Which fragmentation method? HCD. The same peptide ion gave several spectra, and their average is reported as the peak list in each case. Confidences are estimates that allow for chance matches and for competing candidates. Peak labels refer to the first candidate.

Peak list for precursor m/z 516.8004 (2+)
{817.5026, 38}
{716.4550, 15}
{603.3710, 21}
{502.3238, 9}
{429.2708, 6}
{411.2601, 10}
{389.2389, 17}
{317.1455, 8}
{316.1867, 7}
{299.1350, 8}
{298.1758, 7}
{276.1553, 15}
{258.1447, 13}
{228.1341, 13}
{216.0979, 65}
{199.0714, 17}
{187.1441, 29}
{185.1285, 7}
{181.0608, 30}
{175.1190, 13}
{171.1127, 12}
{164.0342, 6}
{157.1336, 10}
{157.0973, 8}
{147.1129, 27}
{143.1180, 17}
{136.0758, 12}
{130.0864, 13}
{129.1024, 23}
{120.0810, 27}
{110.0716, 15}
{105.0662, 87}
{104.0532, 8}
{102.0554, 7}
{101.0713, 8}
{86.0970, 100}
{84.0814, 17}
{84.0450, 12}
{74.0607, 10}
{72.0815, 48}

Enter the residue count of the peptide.
9 amino acid residues.

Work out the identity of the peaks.
* 74.0607 = immonium T
* 84.0450 = immonium E-H2O
* 84.0814 = immonium K-NH3
* 86.0970 = immonium L/I
* 101.0713 = immonium Q
* 102.0554 = immonium E
* 129.1024 = y(1)-H2O
* 130.0864 = y(1)-NH3
* 147.1129 = y(1)
* 199.0714 = b(2)-NH3
* 216.0979 = b(2)
* 258.1447 = y(2)-H2O
* 276.1553 = y(2)
* 298.1758 = internal-TLT-H2O
* 299.1350 = b(3)-H2O
* 316.1867 = internal-TLT
* 317.1455 = b(3)
* 389.2389 = y(3)
* 429.2708 = internal-TLTL
* 502.3238 = y(4)
* 603.3710 = y(5)
* 716.4550 = y(6)
* 817.5026 = y(7)

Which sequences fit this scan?
1. SQTLTLLEK - very high

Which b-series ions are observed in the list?
b2 and b3.

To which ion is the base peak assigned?
The signal at m/z 86.0970 is annotated immonium L/I: the immonium ion of leucine or isoleucine.